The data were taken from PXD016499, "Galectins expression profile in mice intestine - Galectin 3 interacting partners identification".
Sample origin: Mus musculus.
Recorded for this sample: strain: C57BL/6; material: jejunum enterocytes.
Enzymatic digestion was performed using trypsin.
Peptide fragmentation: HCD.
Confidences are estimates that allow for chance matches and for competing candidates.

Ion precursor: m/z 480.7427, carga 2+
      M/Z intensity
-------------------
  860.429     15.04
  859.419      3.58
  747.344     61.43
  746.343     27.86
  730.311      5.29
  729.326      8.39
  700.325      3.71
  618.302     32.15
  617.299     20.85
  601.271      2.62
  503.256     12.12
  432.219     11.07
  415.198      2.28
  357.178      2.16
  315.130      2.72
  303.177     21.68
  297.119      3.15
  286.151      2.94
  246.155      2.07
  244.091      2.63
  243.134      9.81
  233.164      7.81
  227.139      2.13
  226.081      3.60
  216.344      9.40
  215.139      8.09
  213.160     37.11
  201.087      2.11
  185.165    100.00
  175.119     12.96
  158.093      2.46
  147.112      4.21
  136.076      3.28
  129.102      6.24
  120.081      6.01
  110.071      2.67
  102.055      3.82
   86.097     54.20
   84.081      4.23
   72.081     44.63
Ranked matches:
1) TLEAENQR: probable
2) TLEANEQR: outside chance
The peaks leave doubt about the order of one residue pair.
Formula: C38H65N13O16
Monoisotopic mass: 959.4672 Da
Precursor error: +3.8 ppm
Bonds covered: 5 of 7
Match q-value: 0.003
Protein: Ciliary rootlet coiled-coil protein 2 (Crocc2, F6XLV1)
Residues: 1181-1188
Taxon: Mus musculus
Neutral mass: 959.471 Da
Order taken from the database: A4-N6
Fragment ions (top candidate): 86.10 [imm(L/I)], 746.34 [y6], 303.18 [y2], 617.30 [y5], 175.12 [y1], 215.14 [b2], 102.06 [imm(E)], 859.42 [y7], 297.12 [internal AEN-H2O], 286.15 [y2-NH3], 315.13 [internal AEN], 158.09 [y1-NH3]